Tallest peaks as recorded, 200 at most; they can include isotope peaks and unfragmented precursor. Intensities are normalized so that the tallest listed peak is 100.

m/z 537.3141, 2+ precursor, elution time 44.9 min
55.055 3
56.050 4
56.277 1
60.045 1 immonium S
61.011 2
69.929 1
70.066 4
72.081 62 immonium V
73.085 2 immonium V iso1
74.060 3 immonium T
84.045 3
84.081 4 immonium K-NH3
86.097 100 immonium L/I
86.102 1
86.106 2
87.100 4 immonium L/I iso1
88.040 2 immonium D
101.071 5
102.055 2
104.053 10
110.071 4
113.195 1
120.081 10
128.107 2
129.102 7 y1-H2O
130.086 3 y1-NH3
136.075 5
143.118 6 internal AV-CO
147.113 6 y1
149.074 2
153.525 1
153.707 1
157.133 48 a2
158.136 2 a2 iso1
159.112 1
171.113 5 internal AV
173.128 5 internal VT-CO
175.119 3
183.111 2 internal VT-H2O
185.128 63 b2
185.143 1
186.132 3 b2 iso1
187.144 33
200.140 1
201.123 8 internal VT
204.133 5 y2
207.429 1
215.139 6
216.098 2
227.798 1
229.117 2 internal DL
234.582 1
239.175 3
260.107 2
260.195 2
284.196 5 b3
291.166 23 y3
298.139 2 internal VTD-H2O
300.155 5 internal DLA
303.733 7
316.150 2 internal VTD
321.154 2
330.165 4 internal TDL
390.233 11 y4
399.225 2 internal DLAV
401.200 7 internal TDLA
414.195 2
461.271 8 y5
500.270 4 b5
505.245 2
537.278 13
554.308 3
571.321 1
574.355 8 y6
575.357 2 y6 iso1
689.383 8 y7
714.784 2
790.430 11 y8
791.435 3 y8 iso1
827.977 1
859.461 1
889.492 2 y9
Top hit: LAVTDLAVSGK
Confidence: 99%
Competing matches: -
Modifications: none
Chemical formula: C47H84N12O16
Calculated monoisotopic mass: 1072.6128 Da
Intensity explained: 74%
Backbone bonds with an ion: 9 of 10
Protein's organism: Fructobacillus tropaeoli
Neutral mass: 1072.614 Da

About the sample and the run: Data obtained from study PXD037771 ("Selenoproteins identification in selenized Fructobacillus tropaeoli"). The sample was sourced from Fructobacillus tropaeoli. Experimental condition: strain: CRL 2034; material: cell-free extract; medium: MRSf; time: 24 h growth; extract: size-exclusion chromatography selenium peak fraction, trypsin digest. Protein digestion was performed with trypsin. Acquisition: HCD on Q Exactive HF.